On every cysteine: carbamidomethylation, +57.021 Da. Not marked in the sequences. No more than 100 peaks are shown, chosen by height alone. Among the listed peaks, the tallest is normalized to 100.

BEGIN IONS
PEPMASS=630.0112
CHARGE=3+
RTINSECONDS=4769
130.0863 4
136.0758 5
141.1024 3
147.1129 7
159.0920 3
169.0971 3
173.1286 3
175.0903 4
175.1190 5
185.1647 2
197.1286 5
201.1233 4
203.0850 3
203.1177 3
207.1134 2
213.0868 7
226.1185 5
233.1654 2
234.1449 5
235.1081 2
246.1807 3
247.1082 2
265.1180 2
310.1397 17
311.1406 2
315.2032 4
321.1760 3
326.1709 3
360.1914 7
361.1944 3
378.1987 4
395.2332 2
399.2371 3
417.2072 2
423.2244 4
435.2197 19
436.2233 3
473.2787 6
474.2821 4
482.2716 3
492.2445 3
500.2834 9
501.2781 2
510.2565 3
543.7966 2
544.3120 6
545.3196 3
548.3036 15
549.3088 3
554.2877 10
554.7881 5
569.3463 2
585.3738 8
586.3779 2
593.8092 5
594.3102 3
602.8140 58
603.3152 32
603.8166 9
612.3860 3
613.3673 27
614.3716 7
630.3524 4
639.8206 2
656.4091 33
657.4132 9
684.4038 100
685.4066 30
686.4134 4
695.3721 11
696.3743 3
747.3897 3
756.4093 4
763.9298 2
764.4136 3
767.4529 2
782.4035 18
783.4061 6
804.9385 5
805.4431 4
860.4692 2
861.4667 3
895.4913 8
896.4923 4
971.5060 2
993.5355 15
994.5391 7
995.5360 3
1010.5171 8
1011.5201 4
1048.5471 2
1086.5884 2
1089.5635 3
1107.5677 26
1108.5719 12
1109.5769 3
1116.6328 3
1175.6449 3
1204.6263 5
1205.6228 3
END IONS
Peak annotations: y(1) +K 147.1129, y(2) +S 234.1449, y(3) +S 321.1760, y(4) +G 378.1987, y(5) +G 435.2197, y(6) +L 548.3036, y(7) +F 695.3721, y(8) +S 782.4035, y(9) +L 895.4913, y(10) +D 1010.5171, y(11) +P 1107.5677, y(11)^2+ 554.2877, y(12) +P 1204.6263, y(12)^2+ 602.8140, b(3) +RLE 399.2371, b(4) +T 500.2834, b(5) +L 613.3673, b(6) +A 684.4038, b(9) +PPD 993.5355, y(1)-NH3 130.0863, y(4)-H2O 360.1914, y(5)-H2O 417.2072, y(11)-H2O 1089.5635, y(12)-H2O^2+ 593.8092, b(4)-H2O 482.2716, b(11)-H2O 1175.6449, a(5) 585.3738, a(6) 656.4091, int. AP-CO 141.1024, int. AP 169.0971, int. LS-CO 173.1286, int. LS 201.1233, int. SF-CO 207.1134, int. PD 213.0868, int. SF 235.1081, int. PPD 310.1397, int. PDL 326.1709, int. PPDL 423.2244, int. PPDLS 510.2565, int. PPD iso1 311.1406, y(4)-H2O iso1 361.1944, y(5) iso1 436.2233, y(6) iso1 549.3088, y(11)^2+ iso1 554.7881, a(5) iso1 586.3779, y(12)-H2O^2+ iso1 594.3102, y(12)^2+ iso1 603.3152, y(12)^2+ iso2 603.8166, b(5) iso1 614.3716, a(6) iso1 657.4132, b(6) iso1 685.4066, b(6) iso2 686.4134, y(7) iso1 696.3743, y(8) iso1 783.4061, y(9) iso1 896.4923, b(9) iso1 994.5391, b(9) iso2 995.5360, y(10) iso1 1011.5201, y(11) iso1 1108.5719, y(11) iso2 1109.5769, y(12) iso1 1205.6228
Sequence: RLETLAPPDLSFLGGSSK, 0.99
PTMs: none
Calculated mass: 1887.0102 Da
Backbone bonds with an ion: 15 of 17
Source protein: Non-ribosomal peptide synthetase (MXAN_2796, Q1D8L0)
Location: 335-352
Measured neutral mass: 1887.012 Da

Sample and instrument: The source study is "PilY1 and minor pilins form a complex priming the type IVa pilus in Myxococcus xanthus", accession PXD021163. The sample was taken from Myxococcus xanthus DK 1622. Recorded for this sample: strain: DK1622 derivative. Proteins were cut into peptides with trypsin. Mass spectrometer used: Q Exactive.